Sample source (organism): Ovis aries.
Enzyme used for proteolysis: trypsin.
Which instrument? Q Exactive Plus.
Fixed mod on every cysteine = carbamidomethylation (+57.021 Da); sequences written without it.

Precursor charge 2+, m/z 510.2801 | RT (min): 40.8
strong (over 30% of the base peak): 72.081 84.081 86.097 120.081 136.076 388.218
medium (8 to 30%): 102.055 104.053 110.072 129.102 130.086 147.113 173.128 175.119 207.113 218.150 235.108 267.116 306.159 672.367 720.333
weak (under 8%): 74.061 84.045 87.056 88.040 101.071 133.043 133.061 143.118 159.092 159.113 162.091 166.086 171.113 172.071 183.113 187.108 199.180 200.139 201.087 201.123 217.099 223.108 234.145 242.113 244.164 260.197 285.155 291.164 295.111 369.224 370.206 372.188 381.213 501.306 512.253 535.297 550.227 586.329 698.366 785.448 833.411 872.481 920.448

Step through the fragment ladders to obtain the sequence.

With a charge of 2+, the precursor at m/z 510.2801 amounts to 1018.546 Da as a neutral molecule.

Starting from water plus a proton (19.018), the y series reads from the C-terminus:
y1 147.113: +128.095 = K
y2 234.145: +87.032 = S
y3 291.164: +57.019 = G
y4 388.218: +97.054 = P
y5 501.306: +113.088 = L/I
y7 672.367: +171.061 = a gap that may be G + N (this step gives no order)
y8 785.448: +113.081 = L/I
y9 872.481: +87.033 = S
The whole peptide (MH+) lies 147.07 above the last y ion, matching F

Combined: FSL[171.061 Da]LPGSK. These steps give only the mass of each gap. L is written for L/I.

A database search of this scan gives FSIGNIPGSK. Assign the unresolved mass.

171.061: GN, 171.064 by calculation
Whole peptide: calculated 1018.545 Da, measured 1018.546.

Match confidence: near certain, 99%
Assignments:
mz,ion
147.11,y1
234.15,y2
291.16,y3
388.22,y4
501.31,y5
672.37,y7
785.45,y8
872.48,y9
235.11,b2
129.10,y1-H2O
130.09,y1-NH3
370.21,y4-H2O
217.10,b2-H2O
207.11,a2
143.12,int IG-CO
171.11,int IG
172.07,int GN
173.13,int SI-CO
183.11,int SI-H2O
201.12,int SI
242.11,int PGS
285.16,int IGN
372.19,int SIGN
84.08,immonium K-NH3
86.10,immonium L/I
87.06,immonium N
120.08,immonium F